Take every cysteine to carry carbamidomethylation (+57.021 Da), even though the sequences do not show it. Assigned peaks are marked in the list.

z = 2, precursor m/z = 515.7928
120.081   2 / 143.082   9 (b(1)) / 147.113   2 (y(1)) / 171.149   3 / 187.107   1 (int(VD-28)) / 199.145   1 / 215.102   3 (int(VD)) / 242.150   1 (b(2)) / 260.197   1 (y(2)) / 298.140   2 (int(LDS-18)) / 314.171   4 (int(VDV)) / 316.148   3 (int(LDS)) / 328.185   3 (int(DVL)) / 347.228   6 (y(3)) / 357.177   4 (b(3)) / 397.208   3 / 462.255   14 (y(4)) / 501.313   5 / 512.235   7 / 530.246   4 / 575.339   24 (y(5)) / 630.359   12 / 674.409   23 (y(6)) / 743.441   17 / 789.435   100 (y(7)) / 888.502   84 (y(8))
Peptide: [Carbamyl]-VVDVLDSIK
Chance of being right: 0.80
Next best: nothing close

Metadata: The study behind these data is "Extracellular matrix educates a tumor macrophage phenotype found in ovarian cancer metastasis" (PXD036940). The analysed material came from Homo sapiens. Recorded for this sample: clinical group: ovarian cancer metastasis; extract: ECM enrichment, urea solubilization, trypsin digest. Peptides were generated by digestion with trypsin. Spectrometer: Q Exactive.